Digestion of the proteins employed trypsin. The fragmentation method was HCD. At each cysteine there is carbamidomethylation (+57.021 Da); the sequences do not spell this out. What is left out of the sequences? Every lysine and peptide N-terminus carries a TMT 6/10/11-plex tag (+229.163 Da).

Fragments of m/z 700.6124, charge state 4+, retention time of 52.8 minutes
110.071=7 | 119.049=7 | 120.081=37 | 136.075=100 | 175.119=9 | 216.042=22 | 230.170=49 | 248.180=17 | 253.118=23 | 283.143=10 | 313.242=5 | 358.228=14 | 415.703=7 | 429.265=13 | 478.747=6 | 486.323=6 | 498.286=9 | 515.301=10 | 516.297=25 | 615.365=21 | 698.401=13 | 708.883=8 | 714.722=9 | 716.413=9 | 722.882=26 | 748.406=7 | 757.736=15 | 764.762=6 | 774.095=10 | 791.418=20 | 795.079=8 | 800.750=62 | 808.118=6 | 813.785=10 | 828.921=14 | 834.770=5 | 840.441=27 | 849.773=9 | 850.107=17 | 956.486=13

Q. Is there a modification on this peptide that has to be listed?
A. Yes: phosphorylation on Y6.

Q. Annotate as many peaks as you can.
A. {"y(2) +YA": 253.118, "b(1) +Q": 358.228, "b(2) +A": 429.265, "b(3) +S": 516.297, "b(4) +V": 615.365, "b(5) +T": 716.413, "b(8)²⁺ +Y(ph)QK": 722.882, "b(10)²⁺ +PD": 828.921, "b(12)³⁺ +KQ": 714.722, "b(13)³⁺ +E": 757.736, "b(14)³⁺ +E": 800.750, "b(15)³⁺ +F": 849.773, "b(3)-H2O": 498.286, "b(5)-H2O": 698.401, "int(QK)": 486.323, "int(PDKQEE)": 956.486, "Imm-F": 120.081, "Imm-Y": 136.075, "Imm-Y(ph)": 216.042, "tag ion": 230.170, "b(15)³⁺+i": 850.107}

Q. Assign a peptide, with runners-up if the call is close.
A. QASVTY(ph)QKPDKQEEFYA (prob. 99%)